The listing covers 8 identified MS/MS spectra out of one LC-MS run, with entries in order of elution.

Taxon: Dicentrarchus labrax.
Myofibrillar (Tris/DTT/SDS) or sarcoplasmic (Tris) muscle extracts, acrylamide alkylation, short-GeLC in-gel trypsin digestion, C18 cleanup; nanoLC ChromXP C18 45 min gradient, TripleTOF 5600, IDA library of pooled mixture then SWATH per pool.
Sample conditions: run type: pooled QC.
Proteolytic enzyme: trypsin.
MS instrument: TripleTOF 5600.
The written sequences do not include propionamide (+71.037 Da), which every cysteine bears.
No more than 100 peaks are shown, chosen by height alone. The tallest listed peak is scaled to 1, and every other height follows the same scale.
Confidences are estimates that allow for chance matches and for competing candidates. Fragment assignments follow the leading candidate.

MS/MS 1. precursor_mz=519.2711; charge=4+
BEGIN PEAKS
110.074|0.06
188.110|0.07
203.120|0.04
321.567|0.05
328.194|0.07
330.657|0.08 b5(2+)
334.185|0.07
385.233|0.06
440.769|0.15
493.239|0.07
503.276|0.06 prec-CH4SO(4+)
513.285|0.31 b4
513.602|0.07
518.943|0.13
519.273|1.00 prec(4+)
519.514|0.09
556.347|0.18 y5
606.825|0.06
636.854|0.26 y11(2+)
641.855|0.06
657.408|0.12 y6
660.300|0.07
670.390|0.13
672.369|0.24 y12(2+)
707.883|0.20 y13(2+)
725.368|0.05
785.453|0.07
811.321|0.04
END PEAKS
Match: IRDQM(+15.99)AATEQEKTPLQAK (high)
Theoretical neutral mass: 2073.0525 Da | Precursor error: +1.4 ppm | Measured neutral mass: 2073.055 Da | Order not shown by the fragments: I1-Q4, T8-K12, P14-K18

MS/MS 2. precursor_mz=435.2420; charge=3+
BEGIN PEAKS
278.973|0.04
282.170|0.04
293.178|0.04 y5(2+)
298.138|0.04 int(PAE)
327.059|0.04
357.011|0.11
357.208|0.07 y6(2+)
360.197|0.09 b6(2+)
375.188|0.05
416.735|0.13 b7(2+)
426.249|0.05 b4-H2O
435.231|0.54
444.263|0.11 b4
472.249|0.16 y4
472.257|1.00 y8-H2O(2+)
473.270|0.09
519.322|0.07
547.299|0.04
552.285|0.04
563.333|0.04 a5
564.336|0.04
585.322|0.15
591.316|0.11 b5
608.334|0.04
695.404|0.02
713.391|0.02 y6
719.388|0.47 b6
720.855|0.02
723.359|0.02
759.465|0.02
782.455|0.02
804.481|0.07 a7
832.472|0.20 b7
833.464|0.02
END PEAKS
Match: SRVTFQLPAER (high)
Theoretical neutral mass: 1302.7044 Da | Precursor error: -0.2 ppm | Measured neutral mass: 1302.704 Da | Order not shown by the fragments: S1-T4, P8-R11

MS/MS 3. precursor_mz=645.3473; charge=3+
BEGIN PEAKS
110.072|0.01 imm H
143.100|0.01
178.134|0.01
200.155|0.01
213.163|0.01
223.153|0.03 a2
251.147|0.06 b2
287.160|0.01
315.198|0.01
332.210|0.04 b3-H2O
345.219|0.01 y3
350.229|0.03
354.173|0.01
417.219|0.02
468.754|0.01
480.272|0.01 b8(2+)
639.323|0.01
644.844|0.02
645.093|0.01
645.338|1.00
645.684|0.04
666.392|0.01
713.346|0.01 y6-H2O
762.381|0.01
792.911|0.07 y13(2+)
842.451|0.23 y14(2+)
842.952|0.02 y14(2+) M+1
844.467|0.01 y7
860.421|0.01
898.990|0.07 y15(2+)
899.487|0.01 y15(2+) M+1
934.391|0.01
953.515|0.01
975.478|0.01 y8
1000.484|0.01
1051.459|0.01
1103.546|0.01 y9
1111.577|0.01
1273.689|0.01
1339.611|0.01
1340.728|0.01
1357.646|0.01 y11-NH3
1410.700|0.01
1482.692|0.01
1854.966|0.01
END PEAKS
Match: HLVPLRDQMLQEEVAR (high)
Theoretical neutral mass: 1933.0204 Da | Precursor error: -0.2 ppm | Measured neutral mass: 1933.020 Da | Order not shown by the fragments: P4-D7, L10-E13, V14-R16

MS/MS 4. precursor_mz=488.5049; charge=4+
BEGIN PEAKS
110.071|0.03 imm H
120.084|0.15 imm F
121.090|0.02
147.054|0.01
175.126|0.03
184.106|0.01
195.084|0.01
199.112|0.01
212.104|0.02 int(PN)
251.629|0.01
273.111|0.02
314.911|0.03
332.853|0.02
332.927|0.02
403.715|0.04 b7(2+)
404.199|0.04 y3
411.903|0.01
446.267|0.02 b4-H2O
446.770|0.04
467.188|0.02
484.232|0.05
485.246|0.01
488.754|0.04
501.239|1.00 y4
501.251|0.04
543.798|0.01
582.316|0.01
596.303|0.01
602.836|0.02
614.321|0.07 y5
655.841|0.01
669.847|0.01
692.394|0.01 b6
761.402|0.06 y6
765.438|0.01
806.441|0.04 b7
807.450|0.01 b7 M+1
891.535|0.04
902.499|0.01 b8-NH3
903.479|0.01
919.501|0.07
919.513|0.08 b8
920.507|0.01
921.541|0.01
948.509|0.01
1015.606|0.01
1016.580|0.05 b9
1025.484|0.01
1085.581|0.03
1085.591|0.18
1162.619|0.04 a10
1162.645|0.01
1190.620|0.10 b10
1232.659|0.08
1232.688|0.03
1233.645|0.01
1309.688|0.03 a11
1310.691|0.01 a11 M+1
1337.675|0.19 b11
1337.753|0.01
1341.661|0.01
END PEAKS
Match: HGLRVENLPCFIPNDR (high)
Theoretical neutral mass: 1949.9894 Da | Precursor error: +0.6 ppm | Measured neutral mass: 1949.990 Da | Order not shown by the fragments: H1-E6, N14-R16

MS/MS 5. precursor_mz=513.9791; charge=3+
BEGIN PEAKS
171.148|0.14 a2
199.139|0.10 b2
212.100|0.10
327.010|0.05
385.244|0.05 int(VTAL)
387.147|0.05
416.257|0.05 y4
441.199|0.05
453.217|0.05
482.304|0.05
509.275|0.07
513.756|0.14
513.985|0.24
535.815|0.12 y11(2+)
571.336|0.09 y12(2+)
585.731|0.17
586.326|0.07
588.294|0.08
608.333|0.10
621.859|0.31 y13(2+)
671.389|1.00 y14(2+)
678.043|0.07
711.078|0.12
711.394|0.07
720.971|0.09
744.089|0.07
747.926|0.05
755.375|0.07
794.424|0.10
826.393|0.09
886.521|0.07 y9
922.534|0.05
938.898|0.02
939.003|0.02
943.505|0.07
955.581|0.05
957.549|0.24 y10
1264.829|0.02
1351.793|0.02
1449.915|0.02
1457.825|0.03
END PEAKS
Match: VVVTALAGLKGDLAGR (high)
Theoretical neutral mass: 1538.9144 Da | Precursor error: +0.7 ppm | Measured neutral mass: 1538.915 Da | Order not shown by the fragments: G8-D12, L13-R16

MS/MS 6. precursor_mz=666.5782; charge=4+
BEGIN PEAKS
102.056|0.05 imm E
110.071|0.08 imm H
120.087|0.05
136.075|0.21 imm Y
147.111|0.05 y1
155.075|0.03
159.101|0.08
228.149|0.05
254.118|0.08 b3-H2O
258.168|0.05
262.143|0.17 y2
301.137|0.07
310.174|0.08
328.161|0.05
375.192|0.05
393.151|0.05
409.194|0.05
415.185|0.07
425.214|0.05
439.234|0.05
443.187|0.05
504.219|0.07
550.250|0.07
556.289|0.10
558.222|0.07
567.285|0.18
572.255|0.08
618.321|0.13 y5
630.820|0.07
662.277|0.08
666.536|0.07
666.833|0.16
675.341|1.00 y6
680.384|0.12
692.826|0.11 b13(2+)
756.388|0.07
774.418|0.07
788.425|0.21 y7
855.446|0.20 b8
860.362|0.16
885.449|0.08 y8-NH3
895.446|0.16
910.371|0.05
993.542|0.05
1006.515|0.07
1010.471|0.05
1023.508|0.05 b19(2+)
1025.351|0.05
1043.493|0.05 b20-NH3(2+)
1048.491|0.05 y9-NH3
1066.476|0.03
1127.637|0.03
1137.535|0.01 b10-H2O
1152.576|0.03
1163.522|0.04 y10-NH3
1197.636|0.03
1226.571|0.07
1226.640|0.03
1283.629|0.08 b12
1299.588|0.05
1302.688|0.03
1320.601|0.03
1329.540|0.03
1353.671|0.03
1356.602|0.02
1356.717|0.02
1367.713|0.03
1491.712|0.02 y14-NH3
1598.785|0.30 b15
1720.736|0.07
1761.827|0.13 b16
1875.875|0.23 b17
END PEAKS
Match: AEAHFSLVHYAGTVDYNIGGWLDK (high)
Theoretical neutral mass: 2662.2816 Da | Precursor error: +0.8 ppm | Measured neutral mass: 2662.284 Da | Order not shown by the fragments: A1-V8, H9-G12, V14-D15, G20-L22

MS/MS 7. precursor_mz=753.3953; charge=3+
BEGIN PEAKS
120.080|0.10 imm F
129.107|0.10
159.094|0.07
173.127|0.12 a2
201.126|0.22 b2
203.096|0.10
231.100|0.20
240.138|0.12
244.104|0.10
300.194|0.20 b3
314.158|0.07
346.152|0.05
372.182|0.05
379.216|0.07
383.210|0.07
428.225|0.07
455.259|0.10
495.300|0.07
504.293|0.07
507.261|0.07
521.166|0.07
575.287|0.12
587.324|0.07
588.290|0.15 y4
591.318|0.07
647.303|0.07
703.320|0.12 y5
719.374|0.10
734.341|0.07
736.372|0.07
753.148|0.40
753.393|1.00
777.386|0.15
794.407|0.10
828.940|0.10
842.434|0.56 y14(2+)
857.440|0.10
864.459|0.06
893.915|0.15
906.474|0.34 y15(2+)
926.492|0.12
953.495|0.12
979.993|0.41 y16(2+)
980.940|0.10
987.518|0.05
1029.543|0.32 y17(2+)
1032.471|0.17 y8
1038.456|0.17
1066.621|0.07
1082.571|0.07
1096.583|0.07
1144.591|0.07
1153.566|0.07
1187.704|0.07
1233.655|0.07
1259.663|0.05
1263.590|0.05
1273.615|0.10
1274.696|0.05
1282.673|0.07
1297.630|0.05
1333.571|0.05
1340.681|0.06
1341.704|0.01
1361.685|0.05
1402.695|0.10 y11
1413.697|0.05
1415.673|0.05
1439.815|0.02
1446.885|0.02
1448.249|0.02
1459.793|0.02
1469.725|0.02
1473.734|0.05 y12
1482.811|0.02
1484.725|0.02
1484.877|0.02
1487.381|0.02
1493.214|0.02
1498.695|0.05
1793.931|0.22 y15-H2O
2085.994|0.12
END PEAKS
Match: SLVFQPLAELKDLTDFEHR (very high)
Theoretical neutral mass: 2257.1743 Da | Precursor error: -4.5 ppm | Measured neutral mass: 2257.164 Da | Order not shown by the fragments: S1-L2, P6-L7, E9-K11, D12-T14, F16-R19

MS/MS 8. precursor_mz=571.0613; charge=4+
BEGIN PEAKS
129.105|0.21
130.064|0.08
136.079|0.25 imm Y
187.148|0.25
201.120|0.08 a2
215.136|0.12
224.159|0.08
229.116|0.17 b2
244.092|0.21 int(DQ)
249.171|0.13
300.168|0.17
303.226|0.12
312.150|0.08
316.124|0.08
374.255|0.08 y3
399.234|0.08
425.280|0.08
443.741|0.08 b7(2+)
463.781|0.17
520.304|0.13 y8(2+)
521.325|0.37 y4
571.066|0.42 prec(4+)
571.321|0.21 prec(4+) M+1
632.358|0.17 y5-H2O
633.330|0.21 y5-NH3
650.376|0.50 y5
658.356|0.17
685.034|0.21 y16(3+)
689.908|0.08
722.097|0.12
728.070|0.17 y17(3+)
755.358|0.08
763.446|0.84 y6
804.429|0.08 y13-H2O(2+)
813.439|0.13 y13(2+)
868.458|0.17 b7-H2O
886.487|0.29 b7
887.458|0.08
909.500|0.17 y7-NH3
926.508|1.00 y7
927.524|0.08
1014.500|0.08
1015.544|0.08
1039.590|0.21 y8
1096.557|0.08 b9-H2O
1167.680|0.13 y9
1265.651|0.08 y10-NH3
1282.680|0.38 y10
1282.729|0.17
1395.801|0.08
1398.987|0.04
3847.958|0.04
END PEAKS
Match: VEKLWETIDQLYLEFAKR (very high)
Theoretical neutral mass: 2280.2154 Da | Precursor error: +0.3 ppm | Measured neutral mass: 2280.216 Da | Order not shown by the fragments: K3-W5, E6-T7, A16-R18